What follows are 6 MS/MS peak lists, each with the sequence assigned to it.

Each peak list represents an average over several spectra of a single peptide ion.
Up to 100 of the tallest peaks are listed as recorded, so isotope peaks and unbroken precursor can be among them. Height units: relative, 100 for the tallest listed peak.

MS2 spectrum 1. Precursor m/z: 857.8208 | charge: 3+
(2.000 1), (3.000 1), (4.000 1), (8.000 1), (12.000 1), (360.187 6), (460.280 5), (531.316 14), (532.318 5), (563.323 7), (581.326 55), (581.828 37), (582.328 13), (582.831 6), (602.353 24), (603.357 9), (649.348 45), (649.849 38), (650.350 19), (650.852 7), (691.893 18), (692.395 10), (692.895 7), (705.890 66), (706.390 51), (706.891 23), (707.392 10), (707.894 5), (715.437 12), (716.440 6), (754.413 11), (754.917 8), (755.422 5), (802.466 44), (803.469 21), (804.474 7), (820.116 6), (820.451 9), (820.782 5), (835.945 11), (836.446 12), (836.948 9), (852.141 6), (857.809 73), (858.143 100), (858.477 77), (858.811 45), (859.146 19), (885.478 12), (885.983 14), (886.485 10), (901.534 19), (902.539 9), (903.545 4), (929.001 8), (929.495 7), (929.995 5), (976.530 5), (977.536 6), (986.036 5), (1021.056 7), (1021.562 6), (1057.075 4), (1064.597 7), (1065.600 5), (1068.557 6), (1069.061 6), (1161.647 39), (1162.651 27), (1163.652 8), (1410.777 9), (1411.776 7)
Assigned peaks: y4 (460.280), y5 (531.316), y6 (602.353), y7 (715.437), y8 (802.466), y9 (901.534), y10 (1064.597), y11 (1161.647), y11(2+) (581.326), y23(3+) (820.116), b10(2+) (563.323), b12(2+) (649.348), b13 (1410.777), b13(2+) (705.890), b14(2+) (754.413), b15(2+) (835.945), b16(2+) (885.478), b17(2+) (929.001), b19(2+) (1021.056), b18-H2O(2+) (976.530), precursor-NH3(3+) (852.141), precursor(3+) (857.809), int. PYV (360.187), y5 13C (532.318), y11(2+) 13C (581.828), y11(2+) 13C2 (582.328), y11(2+) 13C3 (582.831), y6 13C (603.357), b12(2+) 13C (649.849), b12(2+) 13C2 (650.350), b12(2+) 13C3 (650.852), b13(2+) 13C (706.390), b13(2+) 13C2 (706.891), b13(2+) 13C3 (707.392), y7 13C (716.440), b14(2+) 13C (754.917), b14(2+) 13C2 (755.422), y8 13C (803.469), y8 13C2 (804.474), y23(3+) 13C (820.451), y23(3+) 13C2 (820.782), b15(2+) 13C (836.446), b15(2+) 13C2 (836.948), precursor(3+) 13C (858.143), precursor(3+) 13C2 (858.477), precursor(3+) 13C3 (858.811), b16(2+) 13C (885.983), b16(2+) 13C2 (886.485), y9 13C (902.539), y9 13C2 (903.545), b17(2+) 13C (929.495), b17(2+) 13C2 (929.995), b19(2+) 13C (1021.562), y10 13C (1065.600), y11 13C (1162.651), y11 13C2 (1163.652), b13 13C (1411.776)
Suggested sequence: LPIIGHLHLMGDIPYVSLAALATR 0.90
Mods: none | Elemental formula: C119H195N31O30S | Theoretical neutral mass: 2570.4407 Da | Bond coverage: 11 of 23 | Source protein: indole-2-monooxygenase (CYP71C4, Q43257) | Stretches of unproven order: P2-M10, G11-D12, L21-R24

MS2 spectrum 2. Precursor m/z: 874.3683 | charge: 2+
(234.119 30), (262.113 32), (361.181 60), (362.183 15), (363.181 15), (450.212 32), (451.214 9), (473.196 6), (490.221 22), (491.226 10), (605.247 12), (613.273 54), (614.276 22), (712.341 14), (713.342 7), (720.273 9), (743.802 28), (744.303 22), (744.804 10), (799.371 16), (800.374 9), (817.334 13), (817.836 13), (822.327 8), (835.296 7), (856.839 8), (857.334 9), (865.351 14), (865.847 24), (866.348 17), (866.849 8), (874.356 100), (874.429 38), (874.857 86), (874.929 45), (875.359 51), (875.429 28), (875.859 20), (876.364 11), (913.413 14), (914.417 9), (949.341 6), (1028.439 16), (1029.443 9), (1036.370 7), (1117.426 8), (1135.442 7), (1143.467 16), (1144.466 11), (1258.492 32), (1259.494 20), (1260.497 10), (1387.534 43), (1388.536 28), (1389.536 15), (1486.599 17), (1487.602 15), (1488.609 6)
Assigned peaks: y3 (363.181), y4 (450.212), y5 (613.273), y6 (712.341), y7 (799.371), y8 (913.413), y9 (1028.439), y10 (1143.467), y11 (1258.492), y12 (1387.534), y13 (1486.599), y13(2+) (743.802), y14(2+) (817.334), b2 (262.113), b3 (361.181), b4 (490.221), b5 (605.247), b6 (720.273), b7 (835.296), b8 (949.341), b9 (1036.370), b10 (1135.442), b4-NH3 (473.196), b10-H2O (1117.426), a2 (234.119), precursor-H2O(2+) (865.351), precursor-NH3(2+) (865.847), precursor(2+) (874.356), b3 13C (362.183), y4 13C (451.214), b4 13C (491.226), y5 13C (614.276), y6 13C (713.342), y13(2+) 13C (744.303), y13(2+) 13C2 (744.804), y7 13C (800.374), y14(2+) 13C (817.836), precursor-NH3(2+) 13C (866.348), precursor-NH3(2+) 13C2 (866.849), precursor(2+) 13C (874.857), precursor(2+) 13C2 (875.359), precursor(2+) 13C3 (875.859), y8 13C (914.417), y9 13C (1029.443), y10 13C (1144.466), y11 13C (1259.494), y11 13C2 (1260.497), y12 13C (1388.536), y12 13C2 (1389.536), y13 13C (1487.602), y13 13C2 (1488.609)
Suggested sequence: NFVEDDDNSVYSSEK 0.99
Mods: none | Elemental formula: C73H106N18O32 | Theoretical neutral mass: 1746.7221 Da | Bond coverage: 12 of 14 | Stretches of unproven order: S13-K15

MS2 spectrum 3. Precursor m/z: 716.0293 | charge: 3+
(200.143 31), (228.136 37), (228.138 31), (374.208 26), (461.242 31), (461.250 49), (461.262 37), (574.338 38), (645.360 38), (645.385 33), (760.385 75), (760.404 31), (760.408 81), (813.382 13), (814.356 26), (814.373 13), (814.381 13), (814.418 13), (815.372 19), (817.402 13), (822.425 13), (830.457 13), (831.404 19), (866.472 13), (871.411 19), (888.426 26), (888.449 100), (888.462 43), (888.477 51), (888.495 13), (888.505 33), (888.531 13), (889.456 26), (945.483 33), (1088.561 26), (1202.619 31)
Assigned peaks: y3 (374.208), y4 (461.250), y5 (574.338), y6 (645.360), y7 (760.404), y8 (888.449), y10 (1088.561), y11 (1202.619), b2 (228.136), b8 (831.404), y8-NH3 (871.411), b8-H2O (813.382), b8-NH3 (814.356), a2 (200.143), b8-H2O 13C (814.373), b8-H2O 13C (814.381)
Suggested sequence: NLESANTTINSLQDALSQAR 0.99
Mods: none | Elemental formula: C87H148N28O35 | Theoretical neutral mass: 2145.0662 Da | Bond coverage: 10 of 19 | Stretches of unproven order: N1-L2, E3-T8, S11-L12, Q18-R20

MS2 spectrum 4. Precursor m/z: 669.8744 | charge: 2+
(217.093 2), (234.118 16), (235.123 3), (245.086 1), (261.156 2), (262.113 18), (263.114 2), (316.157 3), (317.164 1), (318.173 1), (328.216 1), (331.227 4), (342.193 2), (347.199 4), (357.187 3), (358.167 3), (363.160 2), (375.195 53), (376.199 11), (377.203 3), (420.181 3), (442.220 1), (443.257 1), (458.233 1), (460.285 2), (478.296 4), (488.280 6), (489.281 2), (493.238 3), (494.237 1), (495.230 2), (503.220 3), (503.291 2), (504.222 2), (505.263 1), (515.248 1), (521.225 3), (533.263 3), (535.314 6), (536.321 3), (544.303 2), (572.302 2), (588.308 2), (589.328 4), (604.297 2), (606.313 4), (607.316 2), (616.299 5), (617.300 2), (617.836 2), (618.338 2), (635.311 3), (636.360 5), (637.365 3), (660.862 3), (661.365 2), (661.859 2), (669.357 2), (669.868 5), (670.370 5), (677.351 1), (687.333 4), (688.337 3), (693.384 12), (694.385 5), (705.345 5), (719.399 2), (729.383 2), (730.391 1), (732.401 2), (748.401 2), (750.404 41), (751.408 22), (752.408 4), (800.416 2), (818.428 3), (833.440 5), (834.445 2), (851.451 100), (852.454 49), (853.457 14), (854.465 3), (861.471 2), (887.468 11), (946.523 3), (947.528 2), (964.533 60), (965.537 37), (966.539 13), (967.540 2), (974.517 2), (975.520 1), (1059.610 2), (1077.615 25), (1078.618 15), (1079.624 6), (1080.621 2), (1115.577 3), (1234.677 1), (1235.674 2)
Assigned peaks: y3 (331.227), y4 (478.296), y5 (535.314), y6 (636.360), y7 (693.384), y7(2+) (347.199), y8 (750.404), y9 (851.451), y10 (964.533), y11 (1077.615), b2 (262.113), b3 (375.195), b4 (488.280), b5 (589.328), y4-H2O (460.285), y8-H2O (732.401), y9-H2O (833.440), y10-H2O (946.523), y11-H2O (1059.610), b2-NH3 (245.086), b3-H2O (357.187), b3-NH3 (358.167), b5-NH3 (572.302), a2 (234.118), precursor-H2O(2+) (660.862), precursor(2+) (669.868), int. FL (261.156), int. GFL (318.173), int. LIT (328.216), int. GTGF (363.160), a2 13C (235.123), b2 13C (263.114), b3 13C (376.199), b3 13C2 (377.203), b4 13C (489.281), y5 13C (536.321), y6 13C (637.365), precursor-H2O(2+) 13C (661.365), precursor-H2O(2+) 13C2 (661.859), precursor(2+) 13C (670.370), y7 13C (694.385), y8 13C (751.408), y8 13C2 (752.408), y9-H2O 13C (834.445), y9 13C (852.454), y9 13C2 (853.457), y9 13C3 (854.465), y10-H2O 13C (947.528), y10 13C (965.537), y10 13C2 (966.539), y10 13C3 (967.540), y11 13C (1078.618), y11 13C2 (1079.624), y11 13C3 (1080.621)
Suggested sequence: NFLITGGTGFLAK 0.99
Mods: none | Elemental formula: C63H99N15O17 | Theoretical neutral mass: 1337.7343 Da | Bond coverage: 9 of 12 | Stretches of unproven order: N1-F2, L11-K13

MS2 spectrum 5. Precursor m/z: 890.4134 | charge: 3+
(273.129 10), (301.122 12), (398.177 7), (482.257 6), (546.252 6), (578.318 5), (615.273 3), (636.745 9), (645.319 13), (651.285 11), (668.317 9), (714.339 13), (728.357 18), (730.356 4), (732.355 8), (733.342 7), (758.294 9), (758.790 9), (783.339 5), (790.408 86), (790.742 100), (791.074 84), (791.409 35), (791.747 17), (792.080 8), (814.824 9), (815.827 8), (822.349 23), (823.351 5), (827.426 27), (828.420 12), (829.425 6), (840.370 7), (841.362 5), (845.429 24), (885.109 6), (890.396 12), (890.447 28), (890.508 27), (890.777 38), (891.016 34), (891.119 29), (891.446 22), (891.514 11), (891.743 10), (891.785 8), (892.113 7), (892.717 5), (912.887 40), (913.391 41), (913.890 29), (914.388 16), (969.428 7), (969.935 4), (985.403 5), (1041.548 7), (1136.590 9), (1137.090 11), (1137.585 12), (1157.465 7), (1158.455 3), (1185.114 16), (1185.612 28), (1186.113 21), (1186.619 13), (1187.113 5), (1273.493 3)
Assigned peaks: y5 (651.285), y7 (822.349), y8 (985.403), y10 (1157.465), y11(2+) (636.745), y14(2+) (758.294), y15(2+) (814.824), y17(2+) (912.887), y18(2+) (969.428), b5 (546.252), b6 (645.319), b7 (732.355), b8 (845.429), b10 (1041.548), b7-H2O (714.339), b8-H2O (827.426), precursor(3+) (890.396), int. PVIGD (482.257), y14(2+) 13C (758.790), y7 13C (823.351), b8-H2O 13C (828.420), b8-H2O 13C2 (829.425), y17(2+) 13C (913.391), y17(2+) 13C2 (913.890), y17(2+) 13C3 (914.388), y18(2+) 13C (969.935), y10 13C (1158.455)
Suggested sequence: LMTEAVSIPVIGDADN[+0.9840]GYGNC[+57.0215]MNVK 0.90
Mods: deamidation on N16 and carbamidomethylation on C21 | Elemental formula: C112H181N29O40S3 | Theoretical neutral mass: 2668.2183 Da | Bond coverage: 11 of 24 | Stretches of unproven order: L1-A5, P9-V10, G12-A14, N16-G17, G19-N20, C21-K25

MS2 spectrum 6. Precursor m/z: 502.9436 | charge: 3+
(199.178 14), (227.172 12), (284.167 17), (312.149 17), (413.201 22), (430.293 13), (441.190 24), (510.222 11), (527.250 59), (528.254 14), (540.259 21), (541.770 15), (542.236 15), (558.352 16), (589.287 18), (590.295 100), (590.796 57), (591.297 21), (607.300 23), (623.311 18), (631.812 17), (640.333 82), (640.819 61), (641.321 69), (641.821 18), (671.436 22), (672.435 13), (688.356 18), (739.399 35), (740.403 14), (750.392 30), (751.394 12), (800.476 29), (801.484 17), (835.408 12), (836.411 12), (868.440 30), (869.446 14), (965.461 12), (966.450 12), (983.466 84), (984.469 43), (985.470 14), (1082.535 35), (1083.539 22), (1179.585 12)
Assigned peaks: y2 (284.167), y4 (527.250), y5 (640.333), y6 (739.399), y7 (868.440), y8 (983.466), y9 (1082.535), y9(2+) (541.770), y10 (1179.585), y10(2+) (590.295), y11(2+) (640.819), b2 (227.172), y4-NH3 (510.222), y5-NH3 (623.311), y8-H2O (965.461), y11-H2O(2+) (631.812), y12-H2O(2+) (688.356), b7-H2O (750.392), a2 (199.178), int. PVD (312.149), int. TPVD (413.201), int. PVDE (441.190), int. PVDEV (540.259), y4 13C (528.254), y10(2+) 13C (590.796), y10(2+) 13C2 (591.297), y11(2+) 13C (641.321), y11(2+) 13C2 (641.821), y6 13C (740.403), b7-H2O 13C (751.394), y7 13C (869.446), y8-H2O 13C (966.450), y8 13C (984.469), y8 13C2 (985.470), y9 13C (1083.539)
Suggested sequence: LLTPVDEVLNEHK 0.99
Mods: none | Elemental formula: C67H111N17O22 | Theoretical neutral mass: 1505.8090 Da | Bond coverage: 9 of 12 | Stretches of unproven order: N10-E11, H12-K13

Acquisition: Species of origin: Zea mays. Fragmentation: CID.